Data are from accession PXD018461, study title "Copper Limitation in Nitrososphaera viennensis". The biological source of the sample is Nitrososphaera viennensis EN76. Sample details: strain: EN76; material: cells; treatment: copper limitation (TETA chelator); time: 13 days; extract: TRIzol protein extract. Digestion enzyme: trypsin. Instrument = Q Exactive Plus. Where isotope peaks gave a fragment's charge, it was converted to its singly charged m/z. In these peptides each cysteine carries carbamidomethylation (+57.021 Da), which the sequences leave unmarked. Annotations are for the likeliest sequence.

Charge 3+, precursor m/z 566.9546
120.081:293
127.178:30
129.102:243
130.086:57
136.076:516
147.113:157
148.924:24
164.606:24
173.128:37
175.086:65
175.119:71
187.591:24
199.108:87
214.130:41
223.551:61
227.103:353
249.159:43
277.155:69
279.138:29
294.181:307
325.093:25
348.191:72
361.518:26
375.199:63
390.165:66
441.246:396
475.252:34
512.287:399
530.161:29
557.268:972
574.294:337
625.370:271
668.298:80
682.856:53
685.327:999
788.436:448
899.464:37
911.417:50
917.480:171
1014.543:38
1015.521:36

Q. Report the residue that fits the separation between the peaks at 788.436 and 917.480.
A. The spacing of 129.044 matches glutamate (E), whose residue mass is 129.043.

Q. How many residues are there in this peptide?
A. Length: 14 residues.

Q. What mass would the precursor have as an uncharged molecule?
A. First m/z − 1.00728, then × 3: 1697.842 Da.

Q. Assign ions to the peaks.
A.
* 147.11 = y1
* 294.18 = y2
* 441.25 = y3
* 512.29 = y4
* 625.37 = y5
* 788.44 = y6
* 917.48 = y7
* 214.13 = b2
* 557.27 = b5
* 279.14 = b5++
* 685.33 = b6
* 911.42 = b8
* 129.10 = y1-H2O
* 130.09 = y1-NH3
* 277.16 = y2-NH3
* 899.46 = y7-H2O
* 668.30 = b6-NH3
* 199.11 = internal PE-CO
* 227.10 = internal PE
* 348.19 = internal YIA
* 390.17 = internal PEY
* 120.08 = imm. F
* 136.08 = imm. Y

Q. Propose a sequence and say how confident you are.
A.
#1 GRVEDQPEYIAFFK	99%

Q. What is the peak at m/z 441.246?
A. For m/z 441.246, the assignment is y3: the last 3 residues (FFK), charge 1+.

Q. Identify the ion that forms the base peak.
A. The peak at m/z 685.327 comes from b6, that is, the first 6 residues (GRVEDQ), charge 1+.